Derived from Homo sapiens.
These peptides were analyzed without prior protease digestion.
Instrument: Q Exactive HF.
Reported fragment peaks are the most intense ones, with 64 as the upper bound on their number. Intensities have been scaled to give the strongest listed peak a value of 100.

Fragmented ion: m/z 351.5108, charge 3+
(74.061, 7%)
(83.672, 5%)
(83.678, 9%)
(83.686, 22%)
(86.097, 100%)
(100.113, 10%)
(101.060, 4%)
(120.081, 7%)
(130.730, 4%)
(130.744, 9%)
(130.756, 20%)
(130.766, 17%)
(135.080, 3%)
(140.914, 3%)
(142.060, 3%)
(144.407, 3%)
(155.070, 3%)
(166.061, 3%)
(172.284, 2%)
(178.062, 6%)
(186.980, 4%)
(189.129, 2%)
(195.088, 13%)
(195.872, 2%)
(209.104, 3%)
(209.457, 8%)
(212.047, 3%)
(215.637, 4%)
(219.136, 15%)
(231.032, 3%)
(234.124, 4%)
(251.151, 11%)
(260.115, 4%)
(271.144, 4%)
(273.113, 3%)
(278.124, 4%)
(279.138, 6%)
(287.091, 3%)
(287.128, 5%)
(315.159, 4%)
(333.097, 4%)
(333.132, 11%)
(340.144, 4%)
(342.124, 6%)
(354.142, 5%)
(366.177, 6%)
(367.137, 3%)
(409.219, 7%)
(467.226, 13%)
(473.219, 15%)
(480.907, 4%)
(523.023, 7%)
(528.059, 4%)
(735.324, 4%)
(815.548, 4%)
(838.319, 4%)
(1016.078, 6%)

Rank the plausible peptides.
IHDTLGHM[+15.9949]L
Estimated confidence: 0.98

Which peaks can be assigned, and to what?
y(2) at 279.138, y(4) at 473.219, b(2) at 251.151, b(3) at 366.177, b(4) at 467.226, y(4)-CH4SO at 409.219, int(GHM[+15.9949]) at 342.124, int(HDT) at 354.142, imm(T) at 74.061, imm(L/I) at 86.097

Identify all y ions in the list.
y2 and y4.

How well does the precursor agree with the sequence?
Since the calculated m/z is 351.5113, the error works out to -1.4 ppm.

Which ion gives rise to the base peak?
The identity of the m/z 86.097 peak is imm(L/I): the immonium ion of leucine or isoleucine.

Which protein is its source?
HEAT repeat-containing protein 5B (HEATR5B, Q9P2D3), residues 1169 to 1177.